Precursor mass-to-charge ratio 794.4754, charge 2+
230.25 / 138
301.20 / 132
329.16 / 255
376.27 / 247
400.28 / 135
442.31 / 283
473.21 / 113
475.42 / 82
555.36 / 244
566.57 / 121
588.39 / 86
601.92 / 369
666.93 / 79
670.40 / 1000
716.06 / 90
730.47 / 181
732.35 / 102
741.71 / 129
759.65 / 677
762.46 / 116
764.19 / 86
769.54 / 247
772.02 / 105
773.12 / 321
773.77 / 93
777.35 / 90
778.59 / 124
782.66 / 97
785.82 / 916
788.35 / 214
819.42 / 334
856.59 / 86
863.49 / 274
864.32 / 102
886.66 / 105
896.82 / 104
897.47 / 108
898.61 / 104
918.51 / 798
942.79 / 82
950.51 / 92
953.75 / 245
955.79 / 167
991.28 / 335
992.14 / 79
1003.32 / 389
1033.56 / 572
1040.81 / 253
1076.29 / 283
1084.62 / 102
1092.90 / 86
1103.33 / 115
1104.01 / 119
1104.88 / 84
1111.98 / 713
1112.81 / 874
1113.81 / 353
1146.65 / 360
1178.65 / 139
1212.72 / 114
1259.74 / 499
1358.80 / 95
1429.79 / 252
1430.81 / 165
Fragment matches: 376.27 [y1], 732.35 [y4], 819.42 [y5], 918.51 [y6], 1033.56 [y7], 1146.65 [y8], 1259.74 [y9], 329.16 [b1], 442.31 [b2], 555.36 [b3], 670.40 [b4], 769.54 [b5], 856.59 [b6], 1084.62 [b8], 1212.72 [b9], 301.20 [a1], 785.82 [p-H2O++]
Possible peptides:
1. [+229.1629]-VLIDVSNNQK[+229.1629] (almost certain)
Modified residues: a TMT 6/10/11-plex tag on the N-terminus and a TMT 6/10/11-plex tag on K10
Mass error: -2.2 ppm
Matched intensity: 41%
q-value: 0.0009
Protein: Metalloreductase STEAP4 (Steap4, Q4V8K1)
Position in protein: 100-109

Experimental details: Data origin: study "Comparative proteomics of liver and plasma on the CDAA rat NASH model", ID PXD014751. This sample is of Rattus norvegicus origin. The proteins had been digested by trypsin. For these measurements the instrument was Orbitrap Fusion Lumos and fragmentation was done by CID. Fragment m/z values are accurate only to about 0.5.